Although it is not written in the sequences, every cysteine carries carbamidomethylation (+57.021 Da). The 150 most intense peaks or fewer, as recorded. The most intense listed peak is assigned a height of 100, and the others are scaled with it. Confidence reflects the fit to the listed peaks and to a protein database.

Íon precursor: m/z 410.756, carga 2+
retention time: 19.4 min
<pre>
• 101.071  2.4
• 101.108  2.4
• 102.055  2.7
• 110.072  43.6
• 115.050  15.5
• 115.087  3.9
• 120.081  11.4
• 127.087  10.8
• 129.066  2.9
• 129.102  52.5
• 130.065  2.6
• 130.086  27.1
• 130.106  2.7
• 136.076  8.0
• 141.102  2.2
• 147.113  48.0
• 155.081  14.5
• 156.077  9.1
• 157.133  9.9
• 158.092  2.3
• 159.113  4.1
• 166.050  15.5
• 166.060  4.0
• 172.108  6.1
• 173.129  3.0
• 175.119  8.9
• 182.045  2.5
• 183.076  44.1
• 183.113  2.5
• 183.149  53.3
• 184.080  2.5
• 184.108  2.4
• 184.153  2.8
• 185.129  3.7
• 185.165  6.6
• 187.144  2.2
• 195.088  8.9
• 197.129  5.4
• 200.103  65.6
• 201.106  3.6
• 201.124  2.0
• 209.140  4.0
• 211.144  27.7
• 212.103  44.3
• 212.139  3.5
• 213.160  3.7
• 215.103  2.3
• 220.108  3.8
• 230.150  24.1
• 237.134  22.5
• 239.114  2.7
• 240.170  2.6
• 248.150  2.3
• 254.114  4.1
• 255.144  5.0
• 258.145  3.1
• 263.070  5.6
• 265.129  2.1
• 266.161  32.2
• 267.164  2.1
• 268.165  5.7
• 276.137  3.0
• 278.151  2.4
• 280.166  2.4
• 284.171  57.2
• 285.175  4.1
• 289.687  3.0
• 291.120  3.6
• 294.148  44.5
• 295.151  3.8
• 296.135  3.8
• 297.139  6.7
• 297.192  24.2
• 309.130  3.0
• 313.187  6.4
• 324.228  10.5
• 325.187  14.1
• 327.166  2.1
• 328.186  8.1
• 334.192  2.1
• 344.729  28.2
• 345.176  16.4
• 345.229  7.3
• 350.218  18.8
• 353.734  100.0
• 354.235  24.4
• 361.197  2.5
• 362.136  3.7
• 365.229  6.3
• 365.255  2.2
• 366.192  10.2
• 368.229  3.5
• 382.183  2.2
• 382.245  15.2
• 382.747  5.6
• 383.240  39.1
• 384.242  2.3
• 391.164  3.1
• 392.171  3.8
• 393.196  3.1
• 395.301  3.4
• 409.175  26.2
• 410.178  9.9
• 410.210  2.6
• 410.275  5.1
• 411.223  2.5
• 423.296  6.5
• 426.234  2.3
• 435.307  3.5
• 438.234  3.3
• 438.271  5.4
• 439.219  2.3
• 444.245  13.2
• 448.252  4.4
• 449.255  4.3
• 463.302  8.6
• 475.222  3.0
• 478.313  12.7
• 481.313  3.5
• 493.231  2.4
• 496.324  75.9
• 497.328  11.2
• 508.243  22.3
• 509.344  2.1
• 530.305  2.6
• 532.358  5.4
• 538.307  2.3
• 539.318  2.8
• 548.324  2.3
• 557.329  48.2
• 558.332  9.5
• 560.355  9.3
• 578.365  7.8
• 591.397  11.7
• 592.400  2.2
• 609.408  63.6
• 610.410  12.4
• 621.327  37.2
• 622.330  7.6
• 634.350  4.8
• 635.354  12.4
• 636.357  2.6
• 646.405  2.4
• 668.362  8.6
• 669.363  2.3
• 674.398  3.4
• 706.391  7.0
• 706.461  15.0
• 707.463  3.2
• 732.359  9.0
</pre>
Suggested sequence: NPILHVK - favoured, 65%; alternatively NPILVHK - outside chance, 30%
Two adjacent residues could be the other way round.
Neutral mass: 819.497 Da
Fragment annotation, taking the likeliest candidate: 353.734: y6++, 496.324: y4+, 609.408: y5+, 129.102: y1-H2O+, 147.113: y1+, 212.103: b2+, 110.072: imm(H), 383.240: y3+, 130.086: y1-NH3+, 354.235: y6++ M+1, 297.192: a3+, 350.218: int. LHV, 706.461: y6+, 325.187: b3+, 478.313: y4-H2O+, 610.410: y5+ M+1, 497.328: y4+ M+1, 324.228: int. PIL, 560.355: int. PILHV, 463.302: int. ILHV, 365.229: y3-H2O+, 438.271: b4+, 410.275: a4+, 674.398: b6+, 707.463: y6+ M+1, 130.106: y1-H2O+ M+1, 184.108: a2+, 646.405: a6+, 101.108: imm(K), 384.242: y3+ M+1

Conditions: Cleavage enzyme: trypsin. Spectra were acquired on Q Exactive HF-X.